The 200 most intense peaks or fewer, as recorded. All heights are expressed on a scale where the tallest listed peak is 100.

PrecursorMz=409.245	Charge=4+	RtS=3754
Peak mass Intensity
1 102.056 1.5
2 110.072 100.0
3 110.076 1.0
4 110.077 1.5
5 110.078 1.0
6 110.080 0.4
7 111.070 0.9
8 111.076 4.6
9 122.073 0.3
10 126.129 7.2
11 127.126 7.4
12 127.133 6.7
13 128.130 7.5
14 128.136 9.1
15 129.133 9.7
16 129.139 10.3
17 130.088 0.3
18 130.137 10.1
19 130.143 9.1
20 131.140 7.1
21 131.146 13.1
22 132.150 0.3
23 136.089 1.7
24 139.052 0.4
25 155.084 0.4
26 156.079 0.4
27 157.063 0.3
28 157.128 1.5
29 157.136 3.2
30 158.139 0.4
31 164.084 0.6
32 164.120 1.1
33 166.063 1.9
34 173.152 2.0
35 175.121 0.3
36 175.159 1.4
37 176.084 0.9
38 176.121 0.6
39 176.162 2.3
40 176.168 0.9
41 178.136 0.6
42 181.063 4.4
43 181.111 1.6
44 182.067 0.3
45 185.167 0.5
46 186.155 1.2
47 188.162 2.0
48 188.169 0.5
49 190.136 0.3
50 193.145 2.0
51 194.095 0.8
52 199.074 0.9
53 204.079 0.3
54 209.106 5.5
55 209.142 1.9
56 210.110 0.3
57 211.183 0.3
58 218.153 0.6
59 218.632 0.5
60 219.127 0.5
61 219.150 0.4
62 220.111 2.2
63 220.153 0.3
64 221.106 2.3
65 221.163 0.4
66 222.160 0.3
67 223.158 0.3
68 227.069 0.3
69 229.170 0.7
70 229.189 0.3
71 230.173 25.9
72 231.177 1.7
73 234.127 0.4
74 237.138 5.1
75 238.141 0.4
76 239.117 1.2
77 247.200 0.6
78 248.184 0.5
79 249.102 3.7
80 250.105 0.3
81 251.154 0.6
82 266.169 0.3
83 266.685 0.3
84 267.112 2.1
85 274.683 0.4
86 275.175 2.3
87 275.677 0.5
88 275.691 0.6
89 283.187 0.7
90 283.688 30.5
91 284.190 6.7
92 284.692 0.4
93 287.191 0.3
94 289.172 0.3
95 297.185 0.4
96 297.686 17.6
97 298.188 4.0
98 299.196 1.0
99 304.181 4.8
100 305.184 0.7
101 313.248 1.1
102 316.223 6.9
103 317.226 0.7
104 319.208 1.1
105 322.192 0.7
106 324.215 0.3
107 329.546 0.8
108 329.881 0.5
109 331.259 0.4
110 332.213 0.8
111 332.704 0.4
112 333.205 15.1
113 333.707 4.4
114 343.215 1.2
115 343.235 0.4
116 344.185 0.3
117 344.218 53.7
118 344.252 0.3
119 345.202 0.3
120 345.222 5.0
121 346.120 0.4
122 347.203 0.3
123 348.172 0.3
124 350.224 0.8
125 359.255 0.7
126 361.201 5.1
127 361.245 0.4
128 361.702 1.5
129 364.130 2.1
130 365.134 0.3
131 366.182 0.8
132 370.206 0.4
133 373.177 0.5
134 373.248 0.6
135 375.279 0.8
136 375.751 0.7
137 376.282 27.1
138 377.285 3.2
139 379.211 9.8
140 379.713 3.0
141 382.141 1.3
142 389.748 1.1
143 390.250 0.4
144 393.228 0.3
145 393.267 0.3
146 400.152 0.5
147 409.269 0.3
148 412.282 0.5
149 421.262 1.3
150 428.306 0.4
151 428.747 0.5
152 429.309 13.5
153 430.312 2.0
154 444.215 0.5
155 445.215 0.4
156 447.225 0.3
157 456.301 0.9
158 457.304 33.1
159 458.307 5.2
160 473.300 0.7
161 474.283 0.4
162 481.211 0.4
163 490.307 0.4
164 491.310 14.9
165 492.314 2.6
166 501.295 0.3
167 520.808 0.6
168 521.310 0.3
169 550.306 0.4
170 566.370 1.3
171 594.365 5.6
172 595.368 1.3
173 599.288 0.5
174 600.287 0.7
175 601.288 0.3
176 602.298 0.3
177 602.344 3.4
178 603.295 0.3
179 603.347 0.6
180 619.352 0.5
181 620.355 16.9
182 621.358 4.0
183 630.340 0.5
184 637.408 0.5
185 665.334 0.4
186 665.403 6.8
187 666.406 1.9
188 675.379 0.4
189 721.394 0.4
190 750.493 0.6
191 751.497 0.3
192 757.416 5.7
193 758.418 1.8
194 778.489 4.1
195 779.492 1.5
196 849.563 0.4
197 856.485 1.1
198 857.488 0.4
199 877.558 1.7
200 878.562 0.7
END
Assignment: [TMT6plex]-NLHALVHEDK[TMT6plex]
Reliability: high, 99%
Modified residues: a TMT 6/10/11-plex tag on the N-terminus and a TMT 6/10/11-plex tag on K10 | Explained intensity: 81% | Backbone bonds with an ion: 9 of 9 | Organism: Desulfitobacterium hafniense | Measured neutral mass: 1632.951 Da | Order not fixed by the main ion series: none
Peak assignments: 376.282 -> y1+, 491.310 -> y2+, 620.355 -> y3+, 757.416 -> y4+, 379.211 -> y4++, 856.485 -> y5+, 428.747 -> y5++, 520.808 -> y7++, 393.228 -> y8+++, 344.218 -> b1+, 457.304 -> b2+, 594.365 -> b3+, 297.686 -> b3++, 665.403 -> b4+, 333.205 -> b4++, 778.489 -> b5+, 389.748 -> b5++, 877.558 -> b6+, 359.255 -> y1-NH3+, 473.300 -> y2-H2O+, 474.283 -> y2-NH3+, 602.344 -> y3-H2O+, 370.206 -> y4-H2O++, 289.172 -> b3-NH3++, 316.223 -> a1+, 429.309 -> a2+, 566.370 -> a3+, 637.408 -> a4+, 750.493 -> a5+, 849.563 -> a6+, 181.111 -> int. HA-CO, 209.106 -> int. HA, 209.142 -> int. VH-CO, 223.158 -> int. LH-CO, 237.138 -> int. VH, 239.117 -> int. HE-CO, 249.102 -> int. HE-H2O, 251.154 -> int. LH, 267.112 -> int. HE, 322.192 -> int. LHA, 348.172 -> int. VHE-H2O, 350.224 -> int. LVH, 364.130 -> int. HED-H2O, 366.182 -> int. VHE, 382.141 -> int. HED, 421.262 -> int. HALV, 481.211 -> int. VHED, 102.056 -> E immonium, 110.072 -> H immonium, 230.173 -> tag ion, 126.129 -> tag reporter, 127.126 -> tag reporter, 127.133 -> tag reporter, 128.130 -> tag reporter, 128.136 -> tag reporter, 129.133 -> tag reporter, 129.139 -> tag reporter, 130.137 -> tag reporter, 130.143 -> tag reporter, 131.140 -> tag reporter, 131.146 -> tag reporter, 132.150 -> tag reporter isotope, 210.110 -> int. HA isotope, 231.177 -> tag ion isotope, 238.141 -> int. VH isotope, 250.105 -> int. HE-H2O isotope, 298.188 -> b3++ isotope, 317.226 -> a1+ isotope, 333.707 -> b4++ isotope, 345.222 -> b1+ isotope, 365.134 -> int. HED-H2O isotope, 377.285 -> y1+ isotope, 379.713 -> y4++ isotope, 390.250 -> b5++ isotope, 430.312 -> a2+ isotope, 458.307 -> b2+ isotope, 492.314 -> y2+ isotope, 521.310 -> y7++ isotope, 595.368 -> b3+ isotope, 603.347 -> y3-H2O+ isotope, 621.358 -> y3+ isotope, 666.406 -> b4+ isotope, 751.497 -> a5+ isotope, 758.418 -> y4+ isotope, 779.492 -> b5+ isotope, 857.488 -> y5+ isotope, 878.562 -> b6+ isotope

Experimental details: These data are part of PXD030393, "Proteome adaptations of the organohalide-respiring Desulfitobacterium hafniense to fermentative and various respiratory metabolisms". Taxon: Desulfitobacterium hafniense DCB-2. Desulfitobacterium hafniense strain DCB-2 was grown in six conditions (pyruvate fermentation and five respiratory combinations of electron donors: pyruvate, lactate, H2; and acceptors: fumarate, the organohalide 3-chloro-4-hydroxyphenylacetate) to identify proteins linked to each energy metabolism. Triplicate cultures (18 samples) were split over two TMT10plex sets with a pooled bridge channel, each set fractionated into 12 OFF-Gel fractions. Sample details: strain: DCB-2; material: cells; extract: OFF-Gel peptide fraction; fraction: 07. Digestion was done with trypsin. The fragmentation method was HCD, and the measurements were made on Orbitrap Fusion Lumos.